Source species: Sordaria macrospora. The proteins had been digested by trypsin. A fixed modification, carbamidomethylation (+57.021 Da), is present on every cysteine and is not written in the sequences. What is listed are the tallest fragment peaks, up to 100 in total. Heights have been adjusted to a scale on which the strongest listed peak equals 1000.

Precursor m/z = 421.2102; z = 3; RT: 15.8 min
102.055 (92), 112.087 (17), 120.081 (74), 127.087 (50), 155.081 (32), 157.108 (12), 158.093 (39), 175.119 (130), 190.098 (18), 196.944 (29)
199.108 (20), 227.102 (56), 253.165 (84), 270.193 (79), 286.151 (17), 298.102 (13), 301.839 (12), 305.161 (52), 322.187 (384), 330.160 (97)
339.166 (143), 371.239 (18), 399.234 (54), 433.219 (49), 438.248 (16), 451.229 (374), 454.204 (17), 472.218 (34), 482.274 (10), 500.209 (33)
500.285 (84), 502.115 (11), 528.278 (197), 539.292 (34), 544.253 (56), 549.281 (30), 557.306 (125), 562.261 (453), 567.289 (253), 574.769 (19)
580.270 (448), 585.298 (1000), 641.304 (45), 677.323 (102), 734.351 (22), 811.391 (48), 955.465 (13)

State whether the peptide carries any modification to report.
None to report.

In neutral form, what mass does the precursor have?
The neutral mass is 1260.609 Da, from (m/z − 1.00728) × 3.

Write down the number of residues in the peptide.
A total of 10 residues.

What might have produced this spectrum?
LREEGPEEFR
Confidence: secure
Other candidates: none close

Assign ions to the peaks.
175.119 is y1 | 322.187 is y2 | 451.229 is y3 | 580.270 is y4 | 677.323 is y5 | 339.166 is y5^2+ | 734.351 is y6 | 574.769 is y9^2+ | 270.193 is b2 | 399.234 is b3 | 528.278 is b4 | 585.298 is b5 | 811.391 is b7 | 544.253 is b9^2+ | 157.108 is y1-H2O | 158.093 is y1-NH3 | 305.161 is y2-NH3 | 433.219 is y3-H2O | 562.261 is y4-H2O | 330.160 is y5-H2O^2+ | 253.165 is b2-NH3 | 127.087 is b2-NH3^2+ | 567.289 is b5-H2O | 371.239 is a3 | 500.285 is a4 | 557.306 is a5 | 155.081 is int. GP | 199.108 is int. PE-CO | 227.102 is int. PE | 286.151 is int. RE | 472.218 is int. REEG | 102.055 is imm(E) | 112.087 is imm(R-NH3) | 120.081 is imm(F)